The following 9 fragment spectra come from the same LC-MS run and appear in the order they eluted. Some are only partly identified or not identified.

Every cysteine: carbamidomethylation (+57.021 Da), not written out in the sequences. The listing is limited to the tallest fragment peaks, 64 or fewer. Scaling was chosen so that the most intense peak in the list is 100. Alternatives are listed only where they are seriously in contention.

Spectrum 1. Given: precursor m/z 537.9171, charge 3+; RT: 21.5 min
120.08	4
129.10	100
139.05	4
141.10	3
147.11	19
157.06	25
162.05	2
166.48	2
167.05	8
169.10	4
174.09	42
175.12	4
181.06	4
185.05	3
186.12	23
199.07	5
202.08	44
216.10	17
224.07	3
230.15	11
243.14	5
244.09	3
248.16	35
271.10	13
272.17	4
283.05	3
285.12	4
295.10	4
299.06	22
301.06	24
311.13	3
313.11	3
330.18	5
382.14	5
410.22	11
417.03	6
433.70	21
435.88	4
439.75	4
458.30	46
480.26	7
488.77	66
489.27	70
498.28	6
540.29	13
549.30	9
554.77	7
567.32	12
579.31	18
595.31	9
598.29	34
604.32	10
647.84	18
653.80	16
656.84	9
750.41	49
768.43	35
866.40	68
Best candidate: NSSQSGGKPGSS[Phospho]PITK [likely, 65%]; NSSQSGGKPGS[Phospho]SPITK [long shot, 25%]
The peaks do not settle the modification site.
Source protein: Mediator of RNA polymerase II transcription subunit 1 (MED1, Q15648)
Location: 1145-1160
Annotation (top candidate): {"y1-H2O": 129.10, "y1": 147.11, "a2": 174.09, "b2-NH3": 185.05, "GK internal": 186.12, "b2": 202.08, "SQ internal": 216.10, "y2-H2O": 230.15, "GGK internal": 243.14, "y2": 248.16, "b3-H2O": 271.10, "SGGK internal": 330.18, "y8(2+)": 433.70, "y4": 458.30, "y12-H3PO4(2+)": 549.30, "y11(2+)": 554.77, "y12(2+)": 598.29, "y13-NH3(2+)": 653.80, "y14-H3PO4(2+)": 656.84, "y8-H3PO4": 768.43, "y8": 866.40}

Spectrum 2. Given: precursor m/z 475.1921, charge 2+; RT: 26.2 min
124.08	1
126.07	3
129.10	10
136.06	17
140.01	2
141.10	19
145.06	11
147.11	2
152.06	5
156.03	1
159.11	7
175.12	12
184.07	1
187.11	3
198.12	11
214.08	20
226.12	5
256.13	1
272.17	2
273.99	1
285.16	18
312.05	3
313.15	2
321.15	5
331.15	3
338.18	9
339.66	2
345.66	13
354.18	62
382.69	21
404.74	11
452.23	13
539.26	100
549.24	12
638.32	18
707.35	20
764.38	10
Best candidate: SGS[Phospho]VSNYR [near certain, 99%]
Share of listed intensity explained: 66%
Source protein: 5'-AMP-activated protein kinase catalytic subunit alpha-1 (PRKAA1, Q13131)
Location: 494-501
Annotation: {"b2": 145.06, "VS-CO internal": 159.11, "y1": 175.12, "VS internal": 187.11, "b3-H3PO4": 214.08, "b4-H3PO4": 313.15, "y2-NH3": 321.15, "y2": 338.18, "y6-H3PO4(2+)": 354.18, "y7-H3PO4(2+)": 382.69, "y3": 452.23, "y4": 539.26, "y5": 638.32, "y6-H3PO4": 707.35}

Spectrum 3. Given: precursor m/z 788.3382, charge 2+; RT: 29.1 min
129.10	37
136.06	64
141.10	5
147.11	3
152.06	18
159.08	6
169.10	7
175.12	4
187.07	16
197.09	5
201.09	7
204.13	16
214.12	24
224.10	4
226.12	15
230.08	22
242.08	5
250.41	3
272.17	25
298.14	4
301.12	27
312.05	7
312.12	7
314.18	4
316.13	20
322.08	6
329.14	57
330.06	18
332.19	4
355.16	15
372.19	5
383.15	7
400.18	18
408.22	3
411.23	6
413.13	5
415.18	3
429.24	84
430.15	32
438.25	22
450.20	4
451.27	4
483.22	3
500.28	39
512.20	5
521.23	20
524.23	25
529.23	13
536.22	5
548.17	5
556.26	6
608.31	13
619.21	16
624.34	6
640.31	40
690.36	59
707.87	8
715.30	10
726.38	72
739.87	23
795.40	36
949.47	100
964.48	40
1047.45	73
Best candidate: VNDAEPGS[Phospho]PEAPQGK [near certain, 99%]
Share of listed intensity explained: 65%
Source protein: ATP-dependent RNA helicase DDX51 (DDX51, Q8N8A6)
Location: 76-90
Annotation: {"y1-H2O": 129.10, "AP-CO internal": 141.10, "y1": 147.11, "DA-CO internal": 159.08, "AP internal": 169.10, "DA internal": 187.07, "b2-NH3": 197.09, "AE internal": 201.09, "y2": 204.13, "b2": 214.12, "PQ internal": 226.12, "ND internal": 230.08, "AEP internal": 298.14, "NDA internal": 301.12, "b3-NH3": 312.12, "y3-H2O": 314.18, "PGS[Phospho] internal": 322.08, "b3": 329.14, "y3": 332.19, "AEPG internal": 355.16, "a4": 372.19, "b4-NH3": 383.15, "b4": 400.18, "y4-H2O": 411.23, "y4": 429.24, "NDAE internal": 430.15, "y5": 500.28, "b5-NH3": 512.20, "y10(2+)": 524.23, "b5": 529.23, "PGS[Phospho]PE internal": 548.17, "PGS[Phospho]PEA internal": 619.21, "y7": 726.38, "y8-H3PO4": 795.40, "y10-H3PO4": 949.47, "y10": 1047.45}

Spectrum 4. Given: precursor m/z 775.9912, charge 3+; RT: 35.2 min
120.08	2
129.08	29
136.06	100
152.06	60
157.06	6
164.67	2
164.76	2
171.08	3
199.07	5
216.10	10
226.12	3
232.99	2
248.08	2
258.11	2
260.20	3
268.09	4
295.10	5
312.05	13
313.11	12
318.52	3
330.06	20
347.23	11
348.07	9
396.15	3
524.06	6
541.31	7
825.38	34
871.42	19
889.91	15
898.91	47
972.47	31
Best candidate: AGSSEFDS[Phospho]EHNLTSNEGHSLK [very likely, 85%]
Share of listed intensity explained: 35%
Source protein: RAS protein activator like-3 (RASAL3, Q86YV0)
Location: 942-962
Annotation: {"Imm-F": 120.08, "b3": 216.10, "y2": 260.20, "y3": 347.23, "y5": 541.31, "y15-H3PO4(2+)": 825.38, "y8": 871.42, "y16-H3PO4(2+)": 898.91, "y9": 972.47}

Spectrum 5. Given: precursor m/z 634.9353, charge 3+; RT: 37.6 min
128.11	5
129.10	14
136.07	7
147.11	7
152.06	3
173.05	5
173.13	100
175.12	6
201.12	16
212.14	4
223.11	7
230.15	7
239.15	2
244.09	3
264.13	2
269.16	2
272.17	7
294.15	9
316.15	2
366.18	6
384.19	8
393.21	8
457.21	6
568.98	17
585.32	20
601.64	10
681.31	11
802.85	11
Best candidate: SLDGAS[Phospho]VNENHEIYM[Oxidation]K [very likely, 90%]
Share of listed intensity explained: 65%
Annotation: {"y1-H2O": 129.10, "y1": 147.11, "DG internal": 173.05, "a2": 173.13, "b2": 201.12, "y2-CH4SO": 230.15, "NE internal": 244.09, "y2": 294.15, "b3": 316.15, "y3-CH4SO": 393.21, "y3": 457.21, "y11-H3PO4(2+)": 681.31, "y14-H3PO4(2+)": 802.85}

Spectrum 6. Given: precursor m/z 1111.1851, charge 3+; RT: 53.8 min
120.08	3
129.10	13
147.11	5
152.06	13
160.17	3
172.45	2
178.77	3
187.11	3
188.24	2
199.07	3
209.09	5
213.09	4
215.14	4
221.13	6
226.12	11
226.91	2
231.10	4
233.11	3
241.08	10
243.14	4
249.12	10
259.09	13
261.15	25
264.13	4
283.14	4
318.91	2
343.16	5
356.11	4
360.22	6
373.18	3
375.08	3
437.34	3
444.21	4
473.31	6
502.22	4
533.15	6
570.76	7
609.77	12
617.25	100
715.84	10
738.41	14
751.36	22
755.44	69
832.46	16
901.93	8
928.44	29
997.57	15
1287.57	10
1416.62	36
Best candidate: SREEDPTLTEEEISAMYS[Phospho]SVNKPGQLVNK [long shot, 25%]; SREEDPTLTEEEIS[Phospho]AMYSSVNKPGQLVNK [long shot, 25%]; SREEDPTLTEEEISAMY[Phospho]SSVNKPGQLVNK [long shot, 20%]; SREEDPTLTEEEISAMYSS[Phospho]VNKPGQLVNK [long shot, 15%]
The peaks do not settle the modification site.
Source protein: Phosphoprotein associated with glycosphingolipid-enriched microdomains 1 (PAG1, Q9NWQ8)
Location: 301-329
Annotation (top candidate): {"y1-H2O": 129.10, "y1": 147.11, "SV internal": 187.11, "DP internal": 213.09, "TL internal": 215.14, "TE internal": 231.10, "EE-H2O internal": 241.08, "y2-H2O": 243.14, "EE internal": 259.09, "y2": 261.15, "PGQ internal": 283.14, "y3": 360.22, "b3": 373.18, "y4": 473.31, "b4": 502.22, "AMYS[Phospho] internal": 533.15, "b10-H2O(2+)": 570.76, "b5": 617.25, "y7-NH3": 738.41, "y7": 755.44, "y16(2+)": 901.93, "b8": 928.44, "y9": 997.57, "b11": 1287.57, "b12": 1416.62}

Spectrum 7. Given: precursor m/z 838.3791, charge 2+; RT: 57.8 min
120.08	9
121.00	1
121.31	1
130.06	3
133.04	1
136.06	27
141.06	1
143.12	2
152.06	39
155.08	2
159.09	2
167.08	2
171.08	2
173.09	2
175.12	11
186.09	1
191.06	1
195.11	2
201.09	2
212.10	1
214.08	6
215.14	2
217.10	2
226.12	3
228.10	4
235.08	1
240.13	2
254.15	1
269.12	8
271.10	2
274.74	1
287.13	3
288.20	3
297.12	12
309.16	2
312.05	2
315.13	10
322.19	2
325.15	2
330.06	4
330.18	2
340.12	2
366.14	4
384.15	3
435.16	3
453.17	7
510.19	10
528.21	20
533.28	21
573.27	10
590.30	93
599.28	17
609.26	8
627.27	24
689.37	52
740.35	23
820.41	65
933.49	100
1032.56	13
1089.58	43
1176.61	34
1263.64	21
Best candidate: S[Phospho]SGTSSGVLMVGPNFR [toss-up, 45%]; SS[Phospho]GTSSGVLMVGPNFR [long shot, 30%]; SSGT[Phospho]SSGVLMVGPNFR [long shot, 25%]
The peaks do not settle the modification site.
Source protein: Casein kinase I isoform gamma-2 (CSNK1G2, P78368)
Location: 32-47
Annotation (top candidate): {"Imm-F": 120.08, "GP internal": 155.08, "y1": 175.12, "PN internal": 212.10, "b3-H3PO4": 214.08, "VGP internal": 254.15, "GPN internal": 269.12, "b4-H3PO4": 315.13, "y2": 322.19, "y4": 533.28, "y5-NH3": 573.27, "y5": 590.30, "y6": 689.37, "y7": 820.41, "y8": 933.49, "y9": 1032.56, "y10": 1089.58, "y11": 1176.61, "y12": 1263.64}

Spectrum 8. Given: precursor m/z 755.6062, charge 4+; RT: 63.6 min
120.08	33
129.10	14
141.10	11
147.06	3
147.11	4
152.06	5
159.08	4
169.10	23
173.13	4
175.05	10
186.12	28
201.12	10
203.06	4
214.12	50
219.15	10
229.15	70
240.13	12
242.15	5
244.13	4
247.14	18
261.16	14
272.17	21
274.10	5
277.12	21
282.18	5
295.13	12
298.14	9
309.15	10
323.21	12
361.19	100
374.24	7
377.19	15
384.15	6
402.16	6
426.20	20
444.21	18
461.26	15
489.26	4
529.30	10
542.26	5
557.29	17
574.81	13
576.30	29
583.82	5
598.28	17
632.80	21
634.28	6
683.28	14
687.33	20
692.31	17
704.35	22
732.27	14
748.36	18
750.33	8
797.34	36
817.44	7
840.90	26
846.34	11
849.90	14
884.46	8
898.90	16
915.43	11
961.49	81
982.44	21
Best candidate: TGSSS[Phospho]PPGGPPKPGSQLDSMLGSLQSDLNK [toss-up, 50%]; TGSS[Phospho]SPPGGPPKPGSQLDSMLGSLQSDLNK [long shot, 15%]; TGS[Phospho]SSPPGGPPKPGSQLDSMLGSLQSDLNK [long shot, 10%]
The peaks do not settle the modification site.
Annotation (top candidate): {"y1-H2O": 129.10, "y1": 147.11, "b2": 159.08, "y2-NH3": 244.13, "y2": 261.16, "PPGG internal": 309.15, "PPK internal": 323.21, "y3": 374.24, "b5-H3PO4": 402.16, "SQLD internal": 444.21, "y4": 489.26, "y5": 576.30, "PGSQLD internal": 598.28, "y6-NH3": 687.33, "y6": 704.35, "b16(2+)": 750.33, "y7": 817.44, "b19-H2O(2+)": 898.90, "y9": 961.49}

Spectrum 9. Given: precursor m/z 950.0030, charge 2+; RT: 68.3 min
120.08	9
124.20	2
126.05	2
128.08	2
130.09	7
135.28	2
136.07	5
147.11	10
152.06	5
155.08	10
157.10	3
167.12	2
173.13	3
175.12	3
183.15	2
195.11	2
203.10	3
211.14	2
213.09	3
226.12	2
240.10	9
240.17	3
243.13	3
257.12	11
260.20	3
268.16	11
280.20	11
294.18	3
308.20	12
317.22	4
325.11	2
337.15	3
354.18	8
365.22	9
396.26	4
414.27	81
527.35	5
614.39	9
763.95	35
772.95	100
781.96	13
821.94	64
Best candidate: QQPPLGPSSS[Phospho]LLSLPGLK [toss-up, 40%]; QQPPLGPSS[Phospho]SLLSLPGLK [long shot, 30%]; QQPPLGPS[Phospho]SSLLSLPGLK [long shot, 15%]
The peaks do not settle the modification site.
Source protein: TBC1 domain family member 10B (TBC1D10B, Q4KMP7)
Location: 649-666
Annotation (top candidate): {"y1-NH3": 130.09, "y1": 147.11, "GP internal": 155.08, "PP-CO internal": 167.12, "PL-CO internal": 183.15, "PP internal": 195.11, "PL internal": 211.14, "QP internal": 226.12, "b2-NH3": 240.10, "b2": 257.12, "y2": 260.20, "PLG internal": 268.16, "PPL internal": 308.20, "y3": 317.22, "b3-NH3": 337.15, "b3": 354.18, "PPLG internal": 365.22, "y4": 414.27, "y5": 527.35, "y6": 614.39, "y16-H3PO4(2+)": 772.95, "y16(2+)": 821.94}

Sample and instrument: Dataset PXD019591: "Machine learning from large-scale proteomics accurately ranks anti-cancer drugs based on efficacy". Derived from Homo sapiens. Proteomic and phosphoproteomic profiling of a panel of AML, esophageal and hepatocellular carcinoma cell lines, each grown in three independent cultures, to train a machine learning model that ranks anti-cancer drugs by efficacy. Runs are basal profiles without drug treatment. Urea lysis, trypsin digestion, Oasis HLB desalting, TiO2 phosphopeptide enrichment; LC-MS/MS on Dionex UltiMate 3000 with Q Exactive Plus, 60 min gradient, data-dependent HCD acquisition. Conditions of this sample: material: cancer cell line. Cleaved with trypsin. Tandem mass spectra were obtained on Q Exactive Plus.